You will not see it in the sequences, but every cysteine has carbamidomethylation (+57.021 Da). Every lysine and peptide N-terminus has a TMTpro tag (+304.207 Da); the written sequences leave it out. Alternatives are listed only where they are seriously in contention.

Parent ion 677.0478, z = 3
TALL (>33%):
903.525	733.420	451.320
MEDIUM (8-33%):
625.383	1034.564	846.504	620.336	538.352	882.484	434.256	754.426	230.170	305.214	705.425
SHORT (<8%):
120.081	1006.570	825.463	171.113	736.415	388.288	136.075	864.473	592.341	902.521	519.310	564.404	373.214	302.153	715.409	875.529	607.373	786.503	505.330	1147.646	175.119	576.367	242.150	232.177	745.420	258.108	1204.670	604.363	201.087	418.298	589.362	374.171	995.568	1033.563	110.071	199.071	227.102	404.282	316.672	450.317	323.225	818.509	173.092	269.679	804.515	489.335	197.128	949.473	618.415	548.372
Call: EWLLGMLGAESSK (prob. 99%)
Modifications: only the fixed ones
Monoisotopic mass: 2028.1211 Da
Explained intensity: 84%
Bond coverage: 12 of 12
Protein match: DNA topoisomerase 2-alpha (Top2a, Q01320)
Taxon: Mus musculus
Measured neutral mass: 2028.122 Da
Order taken from the database: none
Peak annotations:
mz,ion
171.113,int LG
173.092,int AE-28
201.087,int AE
242.150,int LGA
258.108,int GAE
269.679,y2(2+)
302.153,int LGM
305.214,tag ion
434.256,b1
451.320,y1
538.352,y2
592.341,a2
607.373,y3-18
620.336,b2
625.383,y3
705.425,a3
715.409,b3-18
733.420,b3
736.415,y4-18
754.426,y4
818.509,a4
825.463,y5
846.504,b4
864.473,y6-18
875.529,a5
882.484,y6
903.525,b5
995.568,y7
1006.570,a6
1034.564,b6
1147.646,b7
1204.670,b8

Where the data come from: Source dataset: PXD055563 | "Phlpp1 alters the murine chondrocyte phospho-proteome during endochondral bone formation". Biological source: Mus musculus. Sample conditions: material: chondrocytes; extract: total protein (unenriched); fraction: 08. The proteins underwent trypsin digestion. MS used: Orbitrap Fusion Lumos.